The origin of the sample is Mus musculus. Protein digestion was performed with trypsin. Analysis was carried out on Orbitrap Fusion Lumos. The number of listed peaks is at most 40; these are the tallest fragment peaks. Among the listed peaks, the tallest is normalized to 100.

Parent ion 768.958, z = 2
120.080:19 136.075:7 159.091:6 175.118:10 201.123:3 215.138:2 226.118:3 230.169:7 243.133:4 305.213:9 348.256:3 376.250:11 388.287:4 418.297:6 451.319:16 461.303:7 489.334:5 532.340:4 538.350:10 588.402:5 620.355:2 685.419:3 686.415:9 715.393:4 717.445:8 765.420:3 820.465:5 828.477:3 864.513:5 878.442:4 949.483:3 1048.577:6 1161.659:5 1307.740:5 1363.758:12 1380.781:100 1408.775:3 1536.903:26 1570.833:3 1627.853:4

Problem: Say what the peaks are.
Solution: imm(F) at 120.080, y(1) at 175.118, tag ion at 305.213, a(1) at 348.256, b(1) at 376.250, b(2) at 489.334, b(3) at 588.402, b(4) at 717.445, y(7) at 820.465, b(5) at 864.513, y(9) at 1048.577, y(10) at 1161.659, p at 1536.903

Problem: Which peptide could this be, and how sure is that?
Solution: (tmtpro)-AIVEFLSNLAR 99%

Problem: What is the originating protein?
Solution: Chromatin assembly factor 1 subunit B (Chaf1b, Q9D0N7), residues 54 to 64.